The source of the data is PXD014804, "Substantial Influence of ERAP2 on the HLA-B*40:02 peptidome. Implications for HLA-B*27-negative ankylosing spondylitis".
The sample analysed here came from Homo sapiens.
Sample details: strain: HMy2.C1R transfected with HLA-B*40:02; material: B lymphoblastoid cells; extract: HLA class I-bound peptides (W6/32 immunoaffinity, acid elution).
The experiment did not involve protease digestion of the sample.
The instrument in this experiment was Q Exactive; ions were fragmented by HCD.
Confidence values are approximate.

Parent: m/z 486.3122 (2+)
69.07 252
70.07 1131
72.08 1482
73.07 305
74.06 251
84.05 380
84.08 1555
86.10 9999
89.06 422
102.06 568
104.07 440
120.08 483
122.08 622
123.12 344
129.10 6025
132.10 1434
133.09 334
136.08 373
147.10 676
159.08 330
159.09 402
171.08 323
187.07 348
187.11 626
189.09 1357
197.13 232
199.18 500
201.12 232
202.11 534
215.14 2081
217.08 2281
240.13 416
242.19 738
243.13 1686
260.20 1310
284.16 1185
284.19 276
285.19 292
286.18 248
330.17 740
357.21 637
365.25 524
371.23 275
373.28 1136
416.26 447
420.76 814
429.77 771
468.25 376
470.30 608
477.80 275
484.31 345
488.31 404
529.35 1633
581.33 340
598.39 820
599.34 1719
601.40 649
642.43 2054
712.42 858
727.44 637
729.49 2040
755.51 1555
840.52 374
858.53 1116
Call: IEKLDIKL, 99%
Modified residues: none; Formula: C45H82N10O13; Calculated mass: 970.6063 Da; Matched intensity: 51%; Backbone bonds with an ion: 7 of 7; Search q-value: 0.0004; Neutral mass: 970.610 Da
Fragment ions:
86.10,imm. L/I
215.14,a2
729.49,y6
599.34,b5
243.13,b2
84.08,imm. K-NH3
132.10,y1
260.20,y2
373.28,y3
858.53,y7
712.42,b6
420.76,b7 2+
429.77,y7 2+
242.19,y2-H2O
601.40,y5
357.21,KLD internal
470.30,y4-H2O
102.06,imm. E
365.25,y6 2+
488.31,y4
84.05,imm. E-H2O
840.52,b7
484.31,b4
581.33,b5-H2O
477.80,precursor-NH3 2+
371.23,b3